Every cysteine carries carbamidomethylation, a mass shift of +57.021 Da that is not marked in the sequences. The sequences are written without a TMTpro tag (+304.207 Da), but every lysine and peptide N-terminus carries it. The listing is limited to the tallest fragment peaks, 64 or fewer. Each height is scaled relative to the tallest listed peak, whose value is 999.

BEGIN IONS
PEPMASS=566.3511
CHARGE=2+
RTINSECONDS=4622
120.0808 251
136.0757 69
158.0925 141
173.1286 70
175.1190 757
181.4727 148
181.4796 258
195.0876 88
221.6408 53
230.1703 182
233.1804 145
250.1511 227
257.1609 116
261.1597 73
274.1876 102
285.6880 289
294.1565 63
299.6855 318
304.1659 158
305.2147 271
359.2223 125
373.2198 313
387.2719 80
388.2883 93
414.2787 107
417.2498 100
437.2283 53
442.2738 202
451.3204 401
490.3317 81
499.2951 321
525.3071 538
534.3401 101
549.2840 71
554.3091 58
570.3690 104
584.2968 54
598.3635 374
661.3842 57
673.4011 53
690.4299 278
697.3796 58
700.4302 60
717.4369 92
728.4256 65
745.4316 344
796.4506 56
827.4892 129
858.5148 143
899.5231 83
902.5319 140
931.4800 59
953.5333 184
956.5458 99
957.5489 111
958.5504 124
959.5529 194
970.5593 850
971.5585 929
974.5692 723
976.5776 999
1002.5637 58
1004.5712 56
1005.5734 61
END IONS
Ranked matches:
1. HGVFLVR (99%)
Calculated mass: 1130.6885 Da | Intensity explained: 34% | Residues the ladder does not order: none
Ions assigned: 120.0808 F immonium, 158.0925 y1-17, 175.1190 y1, 257.1609 y2-17, 274.1876 y2, 304.1659 int. GVF, 305.2147 cleaved tag, 373.2198 b4^2, 387.2719 y3, 414.2787 a1, 417.2498 int. GVFL, 442.2738 b1, 499.2951 b2, 534.3401 y4, 570.3690 a3, 598.3635 b3, 673.4011 y6-17, 690.4299 y6, 717.4369 a4, 745.4316 b4, 858.5148 b5

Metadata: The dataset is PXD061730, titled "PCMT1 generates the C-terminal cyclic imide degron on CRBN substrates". Organisms in this study: Homo sapiens and Mus musculus. Experimental condition: run type: fraction series; material: hippocampus; tmt channels: wild type and Crbn knockout mice (4 each); fraction: 7. Cleaved with trypsin. The instrument in this experiment was Orbitrap Eclipse; ions were fragmented by HCD.